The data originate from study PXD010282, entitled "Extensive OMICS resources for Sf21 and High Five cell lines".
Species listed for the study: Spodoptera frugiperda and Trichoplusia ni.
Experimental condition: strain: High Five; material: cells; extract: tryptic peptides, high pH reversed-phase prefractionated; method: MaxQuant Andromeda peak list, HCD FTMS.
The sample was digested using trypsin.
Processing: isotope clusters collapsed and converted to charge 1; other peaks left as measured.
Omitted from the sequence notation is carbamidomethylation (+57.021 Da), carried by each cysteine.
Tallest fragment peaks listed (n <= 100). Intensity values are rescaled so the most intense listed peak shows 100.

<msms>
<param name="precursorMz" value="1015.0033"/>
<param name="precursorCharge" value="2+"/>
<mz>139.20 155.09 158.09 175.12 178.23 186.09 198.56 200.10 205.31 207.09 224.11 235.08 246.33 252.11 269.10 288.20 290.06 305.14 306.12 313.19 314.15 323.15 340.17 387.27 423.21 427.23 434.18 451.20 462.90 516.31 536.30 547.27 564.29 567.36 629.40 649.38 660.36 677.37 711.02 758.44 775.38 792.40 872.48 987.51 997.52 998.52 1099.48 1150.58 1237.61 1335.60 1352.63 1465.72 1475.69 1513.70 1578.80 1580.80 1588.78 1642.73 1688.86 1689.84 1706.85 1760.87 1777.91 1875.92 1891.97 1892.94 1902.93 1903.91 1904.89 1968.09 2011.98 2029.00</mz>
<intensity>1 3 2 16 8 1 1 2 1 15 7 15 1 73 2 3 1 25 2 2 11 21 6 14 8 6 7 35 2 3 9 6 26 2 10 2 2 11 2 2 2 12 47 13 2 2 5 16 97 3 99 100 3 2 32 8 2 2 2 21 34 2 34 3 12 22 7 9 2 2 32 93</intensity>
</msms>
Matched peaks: y1+ at 175.12, y2+ at 288.20, y3+ at 387.27, y4+ at 516.31, y5+ at 629.40, y6+ at 758.44, y7+ at 872.48, y8+ at 987.51, y9+ at 1150.58, y10+ at 1237.61, y11+ at 1352.63, y12+ at 1465.72, y13+ at 1578.80, y14+ at 1706.85, y15+ at 1777.91, b2+ at 252.11, b3+ at 323.15, b4+ at 451.20, b5+ at 564.29, b6+ at 677.37, b7+ at 792.40, b13+ at 1513.70, b14+ at 1642.73, y1-NH3+ at 158.09, y11-NH3+ at 1335.60, y14-H2O+ at 1688.86, y14-NH3+ at 1689.84, y15-NH3+ at 1760.87, b2-NH3+ at 235.08, b3-H2O+ at 305.14, b3-NH3+ at 306.12, b4-NH3+ at 434.18, b5-NH3+ at 547.27, b7-NH3+ at 775.38, a2+ at 224.11, a4+ at 423.21, a5+ at 536.30, a6+ at 649.38, precursor+ at 2029.00, int NA at 186.09, int AQ at 200.10, int AQL at 313.19, int NAQ at 314.15, int NAQL at 427.23
Possible identities: {"HNAQLLDSYDNELEVLR": "95%"}
Elemental formula: C87H137N25O31; Mass error: +0.4 ppm; Species: Trichoplusia ni; Neutral mass: 2027.992 Da